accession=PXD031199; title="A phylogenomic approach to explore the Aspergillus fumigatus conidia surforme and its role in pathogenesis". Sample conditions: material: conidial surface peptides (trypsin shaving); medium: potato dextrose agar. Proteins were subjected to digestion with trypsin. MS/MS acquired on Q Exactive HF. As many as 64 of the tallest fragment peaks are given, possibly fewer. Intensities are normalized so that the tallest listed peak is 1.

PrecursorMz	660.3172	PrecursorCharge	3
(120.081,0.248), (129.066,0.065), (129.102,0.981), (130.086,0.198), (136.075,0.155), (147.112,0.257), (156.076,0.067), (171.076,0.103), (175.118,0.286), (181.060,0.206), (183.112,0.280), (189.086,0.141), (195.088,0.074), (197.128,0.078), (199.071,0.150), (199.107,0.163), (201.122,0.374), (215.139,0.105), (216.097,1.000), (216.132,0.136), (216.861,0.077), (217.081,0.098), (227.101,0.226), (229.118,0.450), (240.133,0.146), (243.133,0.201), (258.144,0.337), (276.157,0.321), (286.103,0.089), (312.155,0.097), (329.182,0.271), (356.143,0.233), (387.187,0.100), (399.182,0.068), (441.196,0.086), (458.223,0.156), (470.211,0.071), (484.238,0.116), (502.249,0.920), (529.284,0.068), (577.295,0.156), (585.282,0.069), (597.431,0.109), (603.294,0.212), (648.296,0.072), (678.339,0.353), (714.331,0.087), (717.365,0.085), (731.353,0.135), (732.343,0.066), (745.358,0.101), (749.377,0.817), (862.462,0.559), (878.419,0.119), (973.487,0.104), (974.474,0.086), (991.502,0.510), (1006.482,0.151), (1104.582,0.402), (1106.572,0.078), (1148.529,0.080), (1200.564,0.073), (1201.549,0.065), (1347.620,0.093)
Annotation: 129.102 is y(1)-H2O; 502.249 is y(4); 229.118 is b(2); 201.122 is a(2); 258.144 is y(2)-H2O; 276.157 is y(2); 147.112 is y(1); 120.081 is imm(F); 356.143 is internal-PEE; 603.294 is y(5); 130.086 is y(1)-NH3; 1006.482 is y(9); 731.353 is y(6); 878.419 is y(7); 484.238 is y(4)-H2O; 973.487 is b(9); 387.187 is y(3)-H2O; 312.155 is b(3)-H2O; 1347.620 is y(12); 714.331 is y(6)-NH3; 1200.564 is y(11); 585.282 is y(5)-H2O; 399.182 is b(4)-H2O
Peptide call: IDTSSKFGHGAFQTPEEK
Reliability: very likely
Elemental formula: C87H131N23O30 | Precursor error: -6.8 ppm | Explained intensity: 42% | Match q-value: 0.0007 | Measured neutral mass: 1977.930 Da | Termini: one end was not made by the enzyme | Residues whose order the peaks leave open: I1-D2, T3-K6, G8-H9, G10-A11, P15-E16